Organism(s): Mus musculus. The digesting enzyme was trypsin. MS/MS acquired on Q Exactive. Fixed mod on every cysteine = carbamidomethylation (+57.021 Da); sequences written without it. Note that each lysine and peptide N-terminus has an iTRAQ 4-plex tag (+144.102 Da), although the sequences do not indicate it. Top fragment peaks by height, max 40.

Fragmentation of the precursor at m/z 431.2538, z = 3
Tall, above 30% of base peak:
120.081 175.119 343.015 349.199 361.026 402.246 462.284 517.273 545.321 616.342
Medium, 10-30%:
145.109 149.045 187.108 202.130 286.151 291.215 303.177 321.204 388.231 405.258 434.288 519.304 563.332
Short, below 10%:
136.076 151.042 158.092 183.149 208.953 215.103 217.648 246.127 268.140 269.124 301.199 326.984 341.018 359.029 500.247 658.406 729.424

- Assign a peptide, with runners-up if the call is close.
  GFITIVDVQR - 0.99

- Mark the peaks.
  m/z 120.08: Imm-F
m/z 145.11: whole tag
m/z 158.09: y1-17
m/z 175.12: y1
m/z 187.11: int(VD-28)
m/z 202.13: b1
m/z 215.10: int(VD)
m/z 286.15: y2-17
m/z 303.18: y2
m/z 321.20: a2
m/z 349.20: b2
m/z 402.25: y3
m/z 434.29: a3
m/z 462.28: b3
m/z 500.25: y4-17
m/z 517.27: y4
m/z 545.32: b4-18
m/z 563.33: b4
m/z 616.34: y5
m/z 658.41: b5-18
m/z 729.42: y6

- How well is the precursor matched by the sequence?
  By calculation the m/z is 431.2545, which means an error of -1.7 ppm.

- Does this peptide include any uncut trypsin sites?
  None were missed.

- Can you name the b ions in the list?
  b1, b2, b3 and b4.